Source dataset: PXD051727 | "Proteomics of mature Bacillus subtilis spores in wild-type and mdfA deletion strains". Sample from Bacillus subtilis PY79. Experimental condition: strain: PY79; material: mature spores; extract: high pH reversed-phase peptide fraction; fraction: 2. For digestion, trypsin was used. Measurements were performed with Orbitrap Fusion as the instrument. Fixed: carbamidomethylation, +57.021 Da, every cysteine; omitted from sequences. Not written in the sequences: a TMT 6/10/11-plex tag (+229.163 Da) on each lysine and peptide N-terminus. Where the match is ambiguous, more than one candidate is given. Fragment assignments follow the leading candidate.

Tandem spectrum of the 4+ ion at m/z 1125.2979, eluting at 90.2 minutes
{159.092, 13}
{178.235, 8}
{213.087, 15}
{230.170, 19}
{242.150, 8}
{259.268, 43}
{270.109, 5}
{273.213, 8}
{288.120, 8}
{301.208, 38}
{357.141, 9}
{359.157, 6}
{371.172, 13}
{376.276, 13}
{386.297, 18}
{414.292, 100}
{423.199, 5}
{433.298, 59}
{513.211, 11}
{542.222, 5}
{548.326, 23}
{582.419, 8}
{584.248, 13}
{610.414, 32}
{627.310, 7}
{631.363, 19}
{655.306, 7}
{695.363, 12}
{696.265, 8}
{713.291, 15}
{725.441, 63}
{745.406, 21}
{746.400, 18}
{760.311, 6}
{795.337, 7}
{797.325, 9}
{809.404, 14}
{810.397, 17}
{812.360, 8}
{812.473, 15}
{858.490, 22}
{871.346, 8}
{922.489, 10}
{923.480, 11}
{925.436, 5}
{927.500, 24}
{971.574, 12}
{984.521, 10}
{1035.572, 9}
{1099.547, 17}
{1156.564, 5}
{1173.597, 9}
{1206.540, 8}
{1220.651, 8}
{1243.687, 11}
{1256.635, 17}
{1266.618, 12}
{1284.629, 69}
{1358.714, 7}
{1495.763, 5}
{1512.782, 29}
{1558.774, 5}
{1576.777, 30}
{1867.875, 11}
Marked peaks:
376.28,y1 +K
433.30,y2 +G
548.33,y3 +D
695.36,y4 +M[+15.9949]
809.40,y5 +N
922.49,y6 +L
1035.57,y7 +L
1220.65,y10 +GGA
1576.78,y14
301.21,b1 +A
414.29,b2 +I
610.41,b4 +PV
725.44,b5 +D
812.47,b6 +S
927.50,b7 +N[+0.9840]
984.52,b8 +G
1099.55,b9 +D
1156.56,b10 +G
1284.63,b11 +Q
1867.88,b16
631.36,y4-CH4SO
745.41,y5-CH4SO
858.49,y6-CH4SO
971.57,y7-CH4SO
1243.69,y11-CH4SO
1358.71,y12-CH4SO
1512.78,y14-CH4SO
1558.77,y14-H2O
1266.62,b11-H2O
273.21,a1
386.30,a2
582.42,a4
1256.64,a11
213.09,internal PD
242.15,internal LQ
270.11,internal PGN[+0.9840]
288.12,internal TDA
357.14,internal PGN[+0.9840]S
359.16,internal TDAA
513.21,internal PDWN
584.25,internal PDWNA
713.29,internal PDWNAE
159.09,immonium W
230.17,whole tag
Assignment: AIPVDSN[+0.9840]GDGQPDWNAEVLQTDAAINPGN[+0.9840]SGGALLNM[+15.9949]DGK 60% / AIPVDSN[+0.9840]GDGQPDWNAEVLQTDAAIN[+0.9840]PGNSGGALLNM[+15.9949]DGK 20% / AIPVDSN[+0.9840]GDGQPDWN[+0.9840]AEVLQTDAAINPGNSGGALLNM[+15.9949]DGK 5% / AIPVDSN[+0.9840]GDGQPDWNAEVLQTDAAINPGNSGGALLNM[+15.9949]DGK via the M+1 peak 5%
From protein: Uncharacterized serine protease YyxA (yyxA, P39668)
Protein positions: 214-253
Neutral mass: 4497.162 Da